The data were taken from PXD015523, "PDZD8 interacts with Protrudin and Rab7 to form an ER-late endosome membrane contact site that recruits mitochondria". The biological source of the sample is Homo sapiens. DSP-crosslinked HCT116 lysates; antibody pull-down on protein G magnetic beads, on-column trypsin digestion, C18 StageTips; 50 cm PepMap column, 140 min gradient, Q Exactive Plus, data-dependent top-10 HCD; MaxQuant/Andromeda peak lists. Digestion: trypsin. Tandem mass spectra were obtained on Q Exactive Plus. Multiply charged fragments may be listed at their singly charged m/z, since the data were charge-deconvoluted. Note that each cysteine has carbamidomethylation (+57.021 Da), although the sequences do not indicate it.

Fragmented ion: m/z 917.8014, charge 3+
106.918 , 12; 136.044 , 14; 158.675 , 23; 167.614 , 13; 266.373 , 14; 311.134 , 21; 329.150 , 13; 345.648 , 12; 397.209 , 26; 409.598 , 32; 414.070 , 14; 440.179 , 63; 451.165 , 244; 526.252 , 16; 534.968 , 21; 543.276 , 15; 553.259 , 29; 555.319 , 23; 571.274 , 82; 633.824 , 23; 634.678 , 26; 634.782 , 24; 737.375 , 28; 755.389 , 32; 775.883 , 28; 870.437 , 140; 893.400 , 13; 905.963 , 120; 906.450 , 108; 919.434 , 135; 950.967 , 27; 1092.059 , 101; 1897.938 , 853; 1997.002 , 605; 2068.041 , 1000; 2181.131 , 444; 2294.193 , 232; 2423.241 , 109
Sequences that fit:
1. EAGAELLAVSAPALQGSRPGETEENVR (90%)
Monoisotopic mass: 2750.3835 Da; Matched intensity: 80%; Bond coverage: 8 of 26; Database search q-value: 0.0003; Protein match: ATPase family gene 2 protein homolog B (AFG2B, Q9BVQ7); Location: 257-283; Protein's organism: Homo sapiens; Residues whose order the peaks leave open: E1-A4, P12-R27
Peak identities:
  311.134 b4-H2O
  329.150 b4
  440.179 b5-H2O
  543.276 a6
  553.259 b6-H2O
  571.274 b6
  737.375 b8-H2O
  755.389 b8
  870.437 y16++
  905.963 y17++
  1897.938 y18
  1997.002 y19
  2068.041 y20
  2181.131 y21
  2294.193 y22
  2423.241 y23